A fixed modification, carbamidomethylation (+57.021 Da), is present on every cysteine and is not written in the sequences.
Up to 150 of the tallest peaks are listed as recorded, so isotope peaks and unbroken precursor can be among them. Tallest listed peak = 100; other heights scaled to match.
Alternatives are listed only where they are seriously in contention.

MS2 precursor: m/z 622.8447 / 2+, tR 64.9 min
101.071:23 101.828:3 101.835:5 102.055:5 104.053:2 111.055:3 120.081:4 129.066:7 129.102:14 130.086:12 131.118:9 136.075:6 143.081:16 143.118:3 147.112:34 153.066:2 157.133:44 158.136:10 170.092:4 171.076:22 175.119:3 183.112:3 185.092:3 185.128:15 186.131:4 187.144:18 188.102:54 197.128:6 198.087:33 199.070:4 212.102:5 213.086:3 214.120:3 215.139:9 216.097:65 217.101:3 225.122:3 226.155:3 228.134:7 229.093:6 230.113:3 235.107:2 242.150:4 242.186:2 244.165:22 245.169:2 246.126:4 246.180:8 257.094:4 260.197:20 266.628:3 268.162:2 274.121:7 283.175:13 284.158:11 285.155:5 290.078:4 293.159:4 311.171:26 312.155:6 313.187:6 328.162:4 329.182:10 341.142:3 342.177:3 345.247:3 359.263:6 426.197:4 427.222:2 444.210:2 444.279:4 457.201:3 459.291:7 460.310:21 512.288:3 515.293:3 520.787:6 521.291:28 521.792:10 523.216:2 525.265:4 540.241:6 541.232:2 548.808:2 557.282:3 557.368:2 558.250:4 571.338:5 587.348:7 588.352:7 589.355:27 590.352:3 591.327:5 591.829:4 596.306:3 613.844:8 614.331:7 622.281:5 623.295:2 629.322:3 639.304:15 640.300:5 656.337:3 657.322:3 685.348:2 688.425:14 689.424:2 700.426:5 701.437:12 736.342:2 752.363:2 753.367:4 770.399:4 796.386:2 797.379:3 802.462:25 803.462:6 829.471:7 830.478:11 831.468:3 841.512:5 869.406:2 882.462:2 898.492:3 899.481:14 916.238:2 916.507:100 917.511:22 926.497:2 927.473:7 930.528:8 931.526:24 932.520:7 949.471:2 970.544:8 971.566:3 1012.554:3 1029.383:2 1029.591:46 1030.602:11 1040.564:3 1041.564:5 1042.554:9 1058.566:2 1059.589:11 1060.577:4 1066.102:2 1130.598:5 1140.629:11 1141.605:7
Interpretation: NTINNVETVLK
Confidence: 99%
Alternative assignments: n/a
Elemental formula: C53H93N15O19 | Error: -1.9 ppm | Matched intensity: 53% | Precursor neutral mass: 1243.675 Da | Order taken from the database: N1-T2
Ions assigned:
  147.112 y1
  260.197 y2
  359.263 y3
  460.310 y4
  589.355 y5
  688.425 y6
  802.462 y7
  916.507 y8
  1029.591 y9
  515.293 y9++
  216.097 b2
  329.182 b3
  656.337 b6
  129.102 y1-H2O
  130.086 y1-NH3
  242.186 y2-H2O
  571.338 y5-H2O
  898.492 y8-H2O
  899.481 y8-NH3
  1012.554 y9-NH3
  198.087 b2-H2O
  199.070 b2-NH3
  311.171 b3-H2O
  312.155 b3-NH3
  426.197 b4-NH3
  540.241 b5-NH3
  639.304 b6-NH3
  869.406 b8-NH3
  188.102 a2
  613.844 p-H2O++
  614.331 p-NH3++
  187.144 int TI-CO
  197.128 int TI-H2O
  214.120 int NV
  215.139 int TI
  228.134 int IN
  229.093 int NN
  328.162 int NNV
  342.177 int INN
  444.210 int NVET
  457.201 int NNVE
  102.055 Imm-E
  217.101 b2 iso1
  689.424 y6 iso1
  803.462 y7 iso1
  917.511 y8 iso1
  1030.602 y9 iso1
Another precursor seems to contribute: AIQTEIQNVVK/2 at m/z 621.86, with b2 185.128, y2 246.180, b3 313.187, y3 345.247, y4 459.291, y5 587.348, y7 829.471, y8 930.528

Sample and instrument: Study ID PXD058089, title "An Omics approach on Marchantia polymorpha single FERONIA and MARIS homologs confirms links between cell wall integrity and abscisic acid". Sample species: Marchantia polymorpha. The sample: run type: fraction series; material: thallus with rhizoids; pooled conditions: Tak-1, Tak-2, Mpfer-1, Mpmri-1; extract: strong cation exchange fractionation; fraction: SCX fraction 5. Enzyme: trypsin. Setup: Q Exactive Plus, HCD.